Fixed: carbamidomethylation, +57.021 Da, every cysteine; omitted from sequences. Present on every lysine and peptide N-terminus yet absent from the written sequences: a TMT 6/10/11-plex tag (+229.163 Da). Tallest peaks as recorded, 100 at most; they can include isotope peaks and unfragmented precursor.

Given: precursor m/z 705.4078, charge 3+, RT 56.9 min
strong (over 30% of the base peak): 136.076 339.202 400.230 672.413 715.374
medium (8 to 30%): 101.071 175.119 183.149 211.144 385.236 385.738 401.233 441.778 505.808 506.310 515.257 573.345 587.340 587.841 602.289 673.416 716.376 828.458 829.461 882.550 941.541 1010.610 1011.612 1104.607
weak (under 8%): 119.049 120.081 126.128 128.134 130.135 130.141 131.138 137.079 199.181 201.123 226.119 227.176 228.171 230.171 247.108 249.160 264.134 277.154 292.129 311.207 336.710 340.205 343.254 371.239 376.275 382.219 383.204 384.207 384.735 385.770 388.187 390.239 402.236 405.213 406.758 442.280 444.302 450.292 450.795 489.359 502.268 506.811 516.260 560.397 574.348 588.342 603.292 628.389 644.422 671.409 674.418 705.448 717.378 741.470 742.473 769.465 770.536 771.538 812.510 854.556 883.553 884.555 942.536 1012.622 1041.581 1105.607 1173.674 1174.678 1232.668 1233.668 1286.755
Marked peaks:
101.071 Imm-Q
126.128 reporter
128.134 reporter
130.135 reporter
130.141 reporter
131.138 reporter
136.076 Imm-Y
137.079 Imm-Y isotope
175.119 y1
183.149 int PI-CO
199.181 int LL-CO
201.123 int IS
211.144 int PI
226.119 int PQ
227.176 int LL
230.171 cleaved tag
249.160 int YL-CO
264.134 int QY-CO
277.154 int YL
292.129 int QY
339.202 int PIQ
340.205 int PIQ isotope
343.254 b1
382.219 y3-H2O
383.204 y3-NH3
384.207 y3-NH3 isotope
390.239 int YLL
400.230 y3
401.233 y3 isotope
402.236 y3 2nd isotope
405.213 int IQY
444.302 b2
502.268 int PIQY
515.257 y4
516.260 y4 isotope
573.345 b3
574.348 b3 isotope
602.289 y5
603.292 y5 isotope
644.422 a4
672.413 b4
673.416 b4 isotope
674.418 b4 2nd isotope
715.374 y6
716.376 y6 isotope
717.378 y6 2nd isotope
741.470 a5
742.473 a5 isotope
769.465 b5
828.458 y7
829.461 y7 isotope
854.556 a6
882.550 b6
883.553 b6 isotope
884.555 b6 2nd isotope
941.541 y8
1010.610 b7
1011.612 b7 isotope
1012.622 b7 2nd isotope
1104.607 y9
1105.607 y9 isotope
1173.674 b8
1174.678 b8 isotope
1232.668 y10
1233.668 y10 isotope
1286.755 b9
Call: LTEVPIQYLLISDPQR (very high, 99%)
Modified residues: only the fixed ones
Calculated monoisotopic mass: 2113.1986 Da
Precursor mass error: +1.4 ppm
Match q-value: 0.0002
Precursor neutral mass: 2113.202 Da
Order not shown by the fragments: P14-Q15

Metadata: Sample organism: Oceanidesulfovibrio marinus. Protease: trypsin. The instrument in this experiment was Q Exactive Plus; ions were fragmented by HCD.